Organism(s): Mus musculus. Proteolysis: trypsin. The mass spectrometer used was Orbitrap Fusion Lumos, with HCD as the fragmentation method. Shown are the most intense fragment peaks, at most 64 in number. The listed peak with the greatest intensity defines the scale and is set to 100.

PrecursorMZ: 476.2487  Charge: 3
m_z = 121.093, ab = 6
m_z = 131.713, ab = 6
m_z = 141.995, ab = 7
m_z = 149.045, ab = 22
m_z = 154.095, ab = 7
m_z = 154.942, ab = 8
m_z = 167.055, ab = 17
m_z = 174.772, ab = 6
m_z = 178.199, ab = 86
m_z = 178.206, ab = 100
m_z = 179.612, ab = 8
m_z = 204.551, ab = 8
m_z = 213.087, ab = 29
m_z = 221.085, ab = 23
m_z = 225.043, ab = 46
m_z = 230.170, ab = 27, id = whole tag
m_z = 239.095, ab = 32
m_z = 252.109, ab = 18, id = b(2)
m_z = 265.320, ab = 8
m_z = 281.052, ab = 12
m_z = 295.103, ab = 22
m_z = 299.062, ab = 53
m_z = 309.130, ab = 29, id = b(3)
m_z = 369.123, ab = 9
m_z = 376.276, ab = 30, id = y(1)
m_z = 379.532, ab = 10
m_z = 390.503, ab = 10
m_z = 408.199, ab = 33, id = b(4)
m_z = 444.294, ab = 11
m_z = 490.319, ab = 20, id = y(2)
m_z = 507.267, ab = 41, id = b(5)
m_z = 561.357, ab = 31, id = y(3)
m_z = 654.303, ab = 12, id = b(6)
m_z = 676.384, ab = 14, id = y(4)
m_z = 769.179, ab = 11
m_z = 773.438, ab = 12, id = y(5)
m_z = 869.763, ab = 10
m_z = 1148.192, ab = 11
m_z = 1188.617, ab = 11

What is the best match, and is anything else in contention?
NHGVVM(ox)PDANK(tmt)
Est. probability: 99%
Alternatives: nothing close

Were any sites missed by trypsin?
Missed cleavages: none.

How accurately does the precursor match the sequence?
Theory gives m/z 476.2485; the error is then +0.4 ppm.

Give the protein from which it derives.
Methylmalonate-semialdehyde/malonate-semialdehyde dehydrogenase [acylating], mitochondrial (Aldh6a1, Q9EQ20), residues 288 to 298.

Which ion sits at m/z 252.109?
The peak at m/z 252.109 comes from b(2), that is, the first 2 residues (NH), charge 1+.